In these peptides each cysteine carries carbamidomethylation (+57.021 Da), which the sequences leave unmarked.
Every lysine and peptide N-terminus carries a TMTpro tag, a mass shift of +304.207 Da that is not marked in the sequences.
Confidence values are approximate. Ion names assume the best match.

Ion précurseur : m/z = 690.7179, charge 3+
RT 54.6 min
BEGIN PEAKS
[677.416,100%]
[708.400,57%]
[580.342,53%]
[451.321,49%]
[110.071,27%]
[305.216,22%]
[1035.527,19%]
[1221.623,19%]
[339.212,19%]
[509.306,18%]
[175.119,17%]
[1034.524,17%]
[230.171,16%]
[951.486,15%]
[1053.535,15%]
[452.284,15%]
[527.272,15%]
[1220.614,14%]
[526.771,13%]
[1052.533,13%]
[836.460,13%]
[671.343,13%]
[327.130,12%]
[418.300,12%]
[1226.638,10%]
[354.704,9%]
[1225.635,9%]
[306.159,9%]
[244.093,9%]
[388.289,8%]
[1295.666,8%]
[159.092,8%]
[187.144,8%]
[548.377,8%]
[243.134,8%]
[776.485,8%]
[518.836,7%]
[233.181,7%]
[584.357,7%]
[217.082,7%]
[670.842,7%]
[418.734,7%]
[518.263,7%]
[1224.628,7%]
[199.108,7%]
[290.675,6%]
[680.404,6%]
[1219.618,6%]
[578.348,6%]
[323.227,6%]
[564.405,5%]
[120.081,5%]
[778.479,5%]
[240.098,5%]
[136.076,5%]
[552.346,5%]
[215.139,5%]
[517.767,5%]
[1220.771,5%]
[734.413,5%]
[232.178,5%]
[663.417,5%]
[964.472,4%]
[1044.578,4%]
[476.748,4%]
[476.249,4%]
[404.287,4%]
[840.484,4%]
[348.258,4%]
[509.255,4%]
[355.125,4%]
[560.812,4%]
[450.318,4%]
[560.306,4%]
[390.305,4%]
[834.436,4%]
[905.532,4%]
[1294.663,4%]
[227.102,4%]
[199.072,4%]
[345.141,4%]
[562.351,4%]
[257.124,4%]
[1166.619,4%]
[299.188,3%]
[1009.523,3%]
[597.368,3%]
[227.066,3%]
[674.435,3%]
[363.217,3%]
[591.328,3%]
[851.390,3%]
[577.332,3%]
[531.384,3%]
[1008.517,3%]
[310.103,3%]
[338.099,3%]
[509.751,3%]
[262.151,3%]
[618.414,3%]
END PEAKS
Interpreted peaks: y1 = 451.321, y3 = 677.416, y3++ = 339.212, y4 = 776.485, y5 = 905.532, b1 = 452.284, b2 = 509.306, b3 = 580.342, b4 = 708.400, b5 = 836.460, b6 = 951.486, b7 = 1052.533, b9 = 1294.663, y2-H2O = 562.351, b7-H2O = 1034.524, a3 = 552.346, a4 = 680.404, internal-TI-CO = 187.144, internal-DT-H2O = 199.072, internal-PE-CO = 199.108, internal-TI = 215.139, internal-DT = 217.082, internal-PE = 227.102, internal-IE = 243.134, internal-QD = 244.093, internal-QQ = 257.124, internal-QDT-H2O = 327.130, internal-QDT = 345.141, immonium F = 120.081, whole tag = 305.216, b7-H2O isotope = 1035.527, b7 isotope = 1053.535
Matches:
#1 FGAQQDTIEVPEK (0.99)
Modified residues: only the fixed ones
Formula: C80[13C]14H150N18[15N]4O29
Intensity explained: 54%
Backbone bonds with an ion: 11 of 12
Protein match: DNA replication licensing factor MCM2 (MCM2, P49736)
Location: 851-863
Protein's organism: Homo sapiens

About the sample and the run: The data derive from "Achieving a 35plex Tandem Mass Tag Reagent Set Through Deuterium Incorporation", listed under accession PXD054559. The specimen is from Homo sapiens. Sample conditions: material: cells. Digestion enzyme: trypsin. Frag. method: HCD.